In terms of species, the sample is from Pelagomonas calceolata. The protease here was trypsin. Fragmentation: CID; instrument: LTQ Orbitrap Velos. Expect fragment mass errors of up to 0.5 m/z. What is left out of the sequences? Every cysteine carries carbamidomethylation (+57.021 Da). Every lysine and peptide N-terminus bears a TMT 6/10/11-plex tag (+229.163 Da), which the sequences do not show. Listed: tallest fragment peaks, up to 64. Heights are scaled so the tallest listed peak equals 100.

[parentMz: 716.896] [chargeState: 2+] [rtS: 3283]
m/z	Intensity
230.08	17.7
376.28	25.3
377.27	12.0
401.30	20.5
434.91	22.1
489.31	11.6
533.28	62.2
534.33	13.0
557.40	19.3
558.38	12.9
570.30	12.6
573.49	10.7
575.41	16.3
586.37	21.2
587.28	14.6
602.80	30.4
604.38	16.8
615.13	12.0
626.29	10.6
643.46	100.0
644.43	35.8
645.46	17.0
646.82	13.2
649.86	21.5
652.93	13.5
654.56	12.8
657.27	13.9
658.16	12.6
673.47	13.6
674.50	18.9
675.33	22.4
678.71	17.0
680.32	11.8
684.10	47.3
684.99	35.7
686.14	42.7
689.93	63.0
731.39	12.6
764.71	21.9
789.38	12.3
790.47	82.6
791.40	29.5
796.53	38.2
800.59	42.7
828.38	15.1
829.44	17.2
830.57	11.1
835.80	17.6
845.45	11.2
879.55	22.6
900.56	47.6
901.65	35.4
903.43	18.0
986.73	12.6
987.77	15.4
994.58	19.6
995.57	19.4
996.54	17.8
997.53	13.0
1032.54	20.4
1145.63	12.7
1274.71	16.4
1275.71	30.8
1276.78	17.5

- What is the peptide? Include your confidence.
  STDAADLELLR (prob. 99%)

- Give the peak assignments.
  [(401.30, "y3"), (643.46, "y5"), (829.44, "y7"), (900.56, "y8"), (533.28, "b3"), (604.38, "b4"), (675.33, "b5"), (790.47, "b6"), (903.43, "b7"), (1032.54, "b8"), (1145.63, "b9"), (586.37, "b4-H2O"), (534.33, "b3+i"), (644.43, "y5+i"), (791.40, "b6+i"), (830.57, "y7+i")]

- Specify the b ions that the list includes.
  b3, b4, b5, b6, b7, b8 and b9.